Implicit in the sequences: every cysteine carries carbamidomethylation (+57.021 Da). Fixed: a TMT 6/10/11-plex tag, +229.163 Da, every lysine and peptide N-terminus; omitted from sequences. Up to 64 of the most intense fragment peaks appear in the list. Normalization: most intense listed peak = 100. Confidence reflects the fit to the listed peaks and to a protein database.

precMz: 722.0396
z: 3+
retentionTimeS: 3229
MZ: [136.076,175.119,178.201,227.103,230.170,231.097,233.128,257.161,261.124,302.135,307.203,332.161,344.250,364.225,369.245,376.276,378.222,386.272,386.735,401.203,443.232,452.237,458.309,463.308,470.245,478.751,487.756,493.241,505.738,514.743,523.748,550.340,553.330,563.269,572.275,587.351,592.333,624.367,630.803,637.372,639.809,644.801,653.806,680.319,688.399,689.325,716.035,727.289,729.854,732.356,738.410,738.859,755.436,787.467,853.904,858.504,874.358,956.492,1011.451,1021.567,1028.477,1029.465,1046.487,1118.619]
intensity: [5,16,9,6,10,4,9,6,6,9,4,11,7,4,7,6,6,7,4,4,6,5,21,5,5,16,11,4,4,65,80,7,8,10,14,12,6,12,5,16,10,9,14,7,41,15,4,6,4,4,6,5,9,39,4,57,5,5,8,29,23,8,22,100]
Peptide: unknown
Precursor neutral mass: 2163.097 Da

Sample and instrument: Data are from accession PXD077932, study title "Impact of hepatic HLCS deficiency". The sample under study is from Mus musculus. Sample details: run type: fraction series; material: liver; genotype: Hlcs floxed; time: 24 h fasted; tmt mix: eGFP-injected control and iCre-injected Hlcs liver knockout; fraction: 18. Digest: trypsin. Fragmentation by HCD; spectra measured on Orbitrap Fusion Lumos.